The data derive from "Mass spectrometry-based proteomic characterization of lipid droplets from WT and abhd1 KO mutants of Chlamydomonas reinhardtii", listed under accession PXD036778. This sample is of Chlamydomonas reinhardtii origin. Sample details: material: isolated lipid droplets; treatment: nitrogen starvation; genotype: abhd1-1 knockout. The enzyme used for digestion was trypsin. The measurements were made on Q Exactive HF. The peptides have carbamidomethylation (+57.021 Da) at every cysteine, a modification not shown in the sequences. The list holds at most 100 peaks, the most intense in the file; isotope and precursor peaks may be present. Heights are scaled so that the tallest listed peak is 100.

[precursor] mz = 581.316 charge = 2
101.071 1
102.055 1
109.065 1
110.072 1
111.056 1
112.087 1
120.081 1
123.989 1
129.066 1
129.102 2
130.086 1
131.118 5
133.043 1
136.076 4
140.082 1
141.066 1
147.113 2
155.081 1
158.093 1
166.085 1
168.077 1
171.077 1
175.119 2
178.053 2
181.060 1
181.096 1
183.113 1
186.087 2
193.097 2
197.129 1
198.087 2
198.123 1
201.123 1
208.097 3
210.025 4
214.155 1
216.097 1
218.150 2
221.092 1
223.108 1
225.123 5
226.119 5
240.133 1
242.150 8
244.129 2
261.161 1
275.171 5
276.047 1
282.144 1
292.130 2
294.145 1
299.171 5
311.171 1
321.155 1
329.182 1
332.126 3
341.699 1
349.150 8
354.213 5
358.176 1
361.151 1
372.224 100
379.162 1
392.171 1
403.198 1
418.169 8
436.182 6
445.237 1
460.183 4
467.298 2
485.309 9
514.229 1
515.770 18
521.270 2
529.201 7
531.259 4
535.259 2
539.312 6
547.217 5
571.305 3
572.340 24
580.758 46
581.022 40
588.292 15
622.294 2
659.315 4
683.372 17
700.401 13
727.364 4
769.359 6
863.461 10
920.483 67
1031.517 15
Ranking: {"IQGYQSLPGAK": "firm"}
Mods: none | Formula: C52H84N14O16 | Calculated mass: 1160.6190 Da | Explained intensity: 65% | Backbone bonds with an ion: 9 of 10 | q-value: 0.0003 | Protein match: Mitochondrial carrier protein (CHLRE_02g094250v5, A0A2K3E1H9) | Residues: 162-172
Peaks accounted for: 101.071 immonium Q; 129.066 int(GA); 129.102 y1-H2O; 130.086 y1-NH3; 136.076 immonium Y; 147.113 y1; 155.081 int(PG); 158.093 int(QG-CO); 186.087 int(QG); 193.097 int(GY-CO); 198.087 int(QS-H2O); 201.123 y2-NH3; 214.155 a2; 216.097 int(QS); 218.150 y2; 221.092 int(GY); 225.123 b2-NH3; 226.119 int(PGA); 242.150 b2; 275.171 y3; 282.144 b3-NH3; 292.130 int(YQ); 299.171 b3; 311.171 int(QSL-H2O); 329.182 int(QSL); 341.699 y7-H2O 2+; 349.150 int(QGY); 354.213 y4-H2O; 361.151 int(YQS-H2O); 372.224 y4; 379.162 int(YQS); 436.182 int(GYQS); 485.309 y5; 515.770 y10-H2O 2+; 572.340 y6; 659.315 b6-H2O; 683.372 y7-NH3; 700.401 y7; 863.461 y8; 920.483 y9; 1031.517 y10-NH3